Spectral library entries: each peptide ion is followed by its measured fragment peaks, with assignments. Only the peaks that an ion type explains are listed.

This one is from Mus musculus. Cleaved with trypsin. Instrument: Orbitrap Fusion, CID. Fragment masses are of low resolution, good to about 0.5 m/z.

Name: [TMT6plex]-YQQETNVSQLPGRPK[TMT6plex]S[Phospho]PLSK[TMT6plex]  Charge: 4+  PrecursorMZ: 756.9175
393.37 2 [b1];
547.00 16 [b7 2+];
673.47 27 [y4];
674.48 8 [y4 isotope];
732.72 100 [precursor-H3PO4 4+];
778.52 3 [b4];
803.33 11 [y10 2+];
810.69 3 [y11-H3PO4 2+];
993.52 4 [b6];
1092.63 6 [b7];
1093.52 3 [b7 isotope]
Match probability: 99%

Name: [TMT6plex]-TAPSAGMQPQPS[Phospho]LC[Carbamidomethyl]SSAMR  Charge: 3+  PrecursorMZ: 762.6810
377.10 3 [y3];
423.33 11 [b7 2+];
464.27 2 [y4];
545.14 72 [y9 2+];
551.33 4 [y5];
608.39 8 [y11-H3PO4 2+];
657.54 100 [y11 2+];
711.28 4 [y6];
714.37 15 [b6];
715.44 8 [b6 isotope];
721.51 6 [y12 2+];
730.32 24 [precursor-H3PO4 3+];
738.13 8 [y13-H3PO4 2+];
739.57 4 [b13-H3PO4 2+];
845.43 8 [b7];
846.57 2 [b7 isotope];
862.85 2 [b15-H3PO4 2+];
973.49 40 [b8];
974.48 20 [b8 isotope];
990.49 4 [y9-H3PO4];
1088.37 11 [y9];
1198.61 17 [b10];
1313.53 13 [y11];
1314.63 6 [y11 isotope]
Match probability: 99%